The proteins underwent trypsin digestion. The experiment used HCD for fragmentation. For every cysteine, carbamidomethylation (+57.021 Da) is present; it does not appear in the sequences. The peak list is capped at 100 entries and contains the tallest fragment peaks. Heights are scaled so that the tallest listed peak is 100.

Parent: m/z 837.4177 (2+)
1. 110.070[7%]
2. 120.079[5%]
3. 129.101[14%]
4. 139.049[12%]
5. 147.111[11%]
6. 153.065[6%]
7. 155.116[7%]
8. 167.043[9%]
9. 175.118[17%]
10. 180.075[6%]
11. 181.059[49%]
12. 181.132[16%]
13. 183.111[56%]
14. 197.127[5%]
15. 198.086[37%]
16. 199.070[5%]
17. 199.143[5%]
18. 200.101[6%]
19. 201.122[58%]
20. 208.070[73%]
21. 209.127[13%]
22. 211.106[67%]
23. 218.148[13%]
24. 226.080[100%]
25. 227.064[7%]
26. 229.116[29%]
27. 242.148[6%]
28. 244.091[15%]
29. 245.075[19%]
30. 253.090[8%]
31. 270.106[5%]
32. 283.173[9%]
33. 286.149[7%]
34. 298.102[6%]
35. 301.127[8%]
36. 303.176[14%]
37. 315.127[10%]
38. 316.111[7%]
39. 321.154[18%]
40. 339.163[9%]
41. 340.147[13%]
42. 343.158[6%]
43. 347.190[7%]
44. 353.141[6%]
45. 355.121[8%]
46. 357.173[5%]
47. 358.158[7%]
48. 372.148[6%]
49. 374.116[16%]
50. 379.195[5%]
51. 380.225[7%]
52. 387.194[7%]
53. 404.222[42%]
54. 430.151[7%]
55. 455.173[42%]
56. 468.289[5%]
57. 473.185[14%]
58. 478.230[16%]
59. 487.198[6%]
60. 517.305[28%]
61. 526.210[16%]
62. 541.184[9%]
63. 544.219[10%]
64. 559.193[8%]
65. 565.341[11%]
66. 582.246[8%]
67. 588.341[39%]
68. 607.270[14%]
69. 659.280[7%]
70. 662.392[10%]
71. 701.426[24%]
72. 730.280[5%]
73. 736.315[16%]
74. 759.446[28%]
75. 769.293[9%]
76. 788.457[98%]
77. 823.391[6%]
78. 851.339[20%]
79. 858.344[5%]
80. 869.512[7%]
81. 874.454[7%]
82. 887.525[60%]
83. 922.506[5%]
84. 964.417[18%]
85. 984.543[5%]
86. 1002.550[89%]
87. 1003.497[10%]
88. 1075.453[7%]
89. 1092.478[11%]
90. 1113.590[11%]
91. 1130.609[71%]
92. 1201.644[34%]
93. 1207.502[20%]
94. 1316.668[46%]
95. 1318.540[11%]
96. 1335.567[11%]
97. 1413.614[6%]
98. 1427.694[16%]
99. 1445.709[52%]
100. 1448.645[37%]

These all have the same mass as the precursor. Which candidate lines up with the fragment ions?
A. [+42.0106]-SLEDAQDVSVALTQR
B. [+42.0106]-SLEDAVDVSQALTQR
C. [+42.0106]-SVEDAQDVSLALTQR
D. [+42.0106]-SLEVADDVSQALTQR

Selected: C, [+42.0106]-SVEDAQDVSLALTQR.

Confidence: very strong
Labelled peaks:
* 175.118 = y1
* 200.101 = int AQ
* 201.122 = a2
* 211.106 = b2-H2O
* 227.064 = int ED-H2O
* 229.116 = b2
* 244.091 = int QD
* 245.075 = int ED
* 286.149 = y2-NH3
* 298.102 = int EDA-H2O
* 303.176 = y2
* 315.127 = int DAQ
* 316.111 = int EDA
* 340.147 = b3-H2O
* 343.158 = int QDV
* 358.158 = b3
* 387.194 = y3-NH3
* 404.222 = y3
* 430.151 = int DAQD
* 455.173 = b4-H2O
* 473.185 = b4
* 517.305 = y4
* 526.210 = b5-H2O
* 544.219 = b5
* 588.341 = y5
* 701.426 = y6
* 769.293 = b7-H2O
* 788.457 = y7
* 869.512 = y8-H2O
* 887.525 = y8
* 984.543 = y9-H2O
* 1002.550 = y9
* 1113.590 = y10-NH3
* 1130.609 = y10
* 1201.644 = y11
* 1316.668 = y12
* 1427.694 = y13-H2O
* 1445.709 = y13